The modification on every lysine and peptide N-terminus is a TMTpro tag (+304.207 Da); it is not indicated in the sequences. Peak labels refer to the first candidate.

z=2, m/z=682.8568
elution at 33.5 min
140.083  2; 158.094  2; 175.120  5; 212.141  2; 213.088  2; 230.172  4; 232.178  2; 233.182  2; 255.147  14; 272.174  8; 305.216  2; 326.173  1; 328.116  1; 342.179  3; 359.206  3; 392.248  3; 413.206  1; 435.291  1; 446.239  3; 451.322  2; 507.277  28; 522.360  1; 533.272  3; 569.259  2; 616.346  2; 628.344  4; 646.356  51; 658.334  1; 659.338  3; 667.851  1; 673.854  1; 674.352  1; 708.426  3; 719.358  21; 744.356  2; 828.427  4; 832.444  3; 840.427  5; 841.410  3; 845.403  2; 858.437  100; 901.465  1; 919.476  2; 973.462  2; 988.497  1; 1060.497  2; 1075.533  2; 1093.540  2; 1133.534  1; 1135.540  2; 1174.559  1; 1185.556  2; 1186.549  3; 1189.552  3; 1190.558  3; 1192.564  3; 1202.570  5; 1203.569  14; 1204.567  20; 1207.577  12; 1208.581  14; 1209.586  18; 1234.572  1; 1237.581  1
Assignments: y8 858.437, y6 646.356, b2 507.277, b4 719.358, y2-NH3 255.147, y2 272.174, y8-H2O 840.427, y1 175.120, y6-H2O 628.344, b1 392.248, y3-NH3 342.179, y3 359.206, b5 832.444, y8-NH3 841.410, y5 533.272, y4 446.239, b6 919.476, y1-NH3 158.094, b8 1093.540, internal DP 213.088, b8-H2O 1075.533, cleaved tag 305.216, y7-NH3 744.356, y9 973.462, internal PDL 326.173, internal PDLS 413.206, precursor-H2O 2+ isotope 674.352, internal DPD 328.116, precursor-H2O 2+ 673.854, b6-H2O 901.465, b7-H2O 988.497
Candidates, best first:
#1 SDPDLSSSPR, 99%
Mods: only the fixed ones | Theoretical neutral mass: 1363.6904 Da | Precursor error: +6.3 ppm | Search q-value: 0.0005 | From protein: Serine/threonine-protein kinase BRSK1 (Brsk1, Q5RJI5) | Protein positions: 751-760 | Species: Mus musculus | Measured neutral mass: 1363.699 Da | Stretches of unproven order: P3-D4

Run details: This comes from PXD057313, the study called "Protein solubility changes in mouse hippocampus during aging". The analysed material came from Mus musculus. Recorded for this sample: run type: fraction series; material: hippocampus; fraction: 20. Digestion enzyme: trypsin. Run on Orbitrap Exploris 480, fragmented with HCD.